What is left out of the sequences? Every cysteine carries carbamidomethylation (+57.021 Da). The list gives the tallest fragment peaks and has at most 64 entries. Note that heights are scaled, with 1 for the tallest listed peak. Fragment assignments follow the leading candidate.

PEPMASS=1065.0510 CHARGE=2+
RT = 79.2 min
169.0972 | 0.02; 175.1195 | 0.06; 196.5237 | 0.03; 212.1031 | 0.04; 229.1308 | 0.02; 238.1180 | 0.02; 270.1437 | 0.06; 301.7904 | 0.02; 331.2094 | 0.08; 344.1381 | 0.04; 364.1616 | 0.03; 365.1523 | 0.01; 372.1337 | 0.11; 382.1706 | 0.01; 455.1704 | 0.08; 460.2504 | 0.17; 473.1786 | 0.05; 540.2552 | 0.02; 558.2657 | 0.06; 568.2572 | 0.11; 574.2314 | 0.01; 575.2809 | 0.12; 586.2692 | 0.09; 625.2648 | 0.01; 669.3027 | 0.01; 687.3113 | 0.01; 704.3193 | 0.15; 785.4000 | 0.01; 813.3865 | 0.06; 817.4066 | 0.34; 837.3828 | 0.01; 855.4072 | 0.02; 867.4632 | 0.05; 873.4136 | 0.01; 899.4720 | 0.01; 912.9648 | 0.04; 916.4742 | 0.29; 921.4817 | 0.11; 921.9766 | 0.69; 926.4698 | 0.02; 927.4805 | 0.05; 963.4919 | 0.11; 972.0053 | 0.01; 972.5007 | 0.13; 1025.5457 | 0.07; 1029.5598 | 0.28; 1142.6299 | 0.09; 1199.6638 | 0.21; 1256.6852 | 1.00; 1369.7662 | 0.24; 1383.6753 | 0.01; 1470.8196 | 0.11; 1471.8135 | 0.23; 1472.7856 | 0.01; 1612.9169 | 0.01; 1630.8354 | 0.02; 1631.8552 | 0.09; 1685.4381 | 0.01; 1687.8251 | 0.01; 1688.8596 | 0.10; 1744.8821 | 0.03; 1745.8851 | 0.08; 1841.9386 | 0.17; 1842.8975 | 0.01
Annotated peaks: y1 +R at 175.1195, y3 +GV at 331.2094, y4 +E at 460.2504, y5 +D at 575.2809, y6 +E at 704.3193, y7 +L at 817.4066, y8 +V at 916.4742, y9 +L at 1029.5598, y10 +L at 1142.6299, y11 +G at 1199.6638, y12 +G at 1256.6852, y13 +I at 1369.7662, y14 +T at 1470.8196, y15 +C at 1630.8354, y17 +GG at 1744.8821, y18 +P at 1841.9386, y18++ at 921.4817, y19++ +T at 972.0053, b9 at 873.4136, y18-NH3++ at 912.9648, y19-NH3++ at 963.4919, b2-H2O at 169.0972, b3-H2O at 270.1437, b9-H2O at 855.4072, internal PGG at 212.1031, internal PGGC at 372.1337, internal PGGCT at 473.1786, internal PGGCTI at 586.2692
Match: VSTPGGCTIGGLLVLEDEGVR 99%
Mods: only the fixed ones; Theoretical neutral mass: 2128.0834 Da; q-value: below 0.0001; Protein's organism: Sordaria macrospora; Observed mass: 2128.087 Da

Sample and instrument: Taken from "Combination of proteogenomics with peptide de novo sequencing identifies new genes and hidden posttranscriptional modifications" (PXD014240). Species: Sordaria macrospora. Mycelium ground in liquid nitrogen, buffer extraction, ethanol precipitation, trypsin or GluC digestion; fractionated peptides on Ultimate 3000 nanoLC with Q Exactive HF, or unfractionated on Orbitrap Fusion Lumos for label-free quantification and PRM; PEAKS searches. The enzyme used for digestion was trypsin.